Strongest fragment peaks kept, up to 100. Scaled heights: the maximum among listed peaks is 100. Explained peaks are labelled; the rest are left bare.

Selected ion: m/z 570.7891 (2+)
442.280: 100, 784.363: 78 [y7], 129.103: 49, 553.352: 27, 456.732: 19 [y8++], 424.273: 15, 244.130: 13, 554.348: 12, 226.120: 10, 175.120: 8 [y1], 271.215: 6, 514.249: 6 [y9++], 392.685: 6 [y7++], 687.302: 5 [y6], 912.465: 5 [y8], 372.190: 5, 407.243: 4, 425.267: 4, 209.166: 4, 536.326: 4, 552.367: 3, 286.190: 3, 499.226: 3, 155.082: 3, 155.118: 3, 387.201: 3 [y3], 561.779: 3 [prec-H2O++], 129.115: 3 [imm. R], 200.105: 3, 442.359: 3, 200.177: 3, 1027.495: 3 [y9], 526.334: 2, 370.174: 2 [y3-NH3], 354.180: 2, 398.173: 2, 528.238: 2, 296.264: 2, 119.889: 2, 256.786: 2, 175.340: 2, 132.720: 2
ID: IDKPDANPDR, 0.99
PTMs: none; Precursor error: +5.7 ppm; Share of listed intensity explained: 32%; Bond coverage: 6 of 9; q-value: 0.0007

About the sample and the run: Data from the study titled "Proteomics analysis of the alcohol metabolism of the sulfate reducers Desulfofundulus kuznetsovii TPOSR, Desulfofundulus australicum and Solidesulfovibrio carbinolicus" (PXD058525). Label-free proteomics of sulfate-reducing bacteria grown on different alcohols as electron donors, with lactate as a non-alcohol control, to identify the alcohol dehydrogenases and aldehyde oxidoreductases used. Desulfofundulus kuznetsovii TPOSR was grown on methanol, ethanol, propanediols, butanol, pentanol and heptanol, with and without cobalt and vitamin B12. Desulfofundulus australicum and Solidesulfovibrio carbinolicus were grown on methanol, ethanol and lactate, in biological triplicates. Conditions of this sample: material: cells; genotype: wild type; treatment: electron donor: ethanol; dose: 20 mM; medium: sulfate basal medium with cobalt and vitamin B12; time: mid-exponential phase. For digestion, trypsin was used. Which instrument and fragmentation? Orbitrap Exploris 480 and HCD.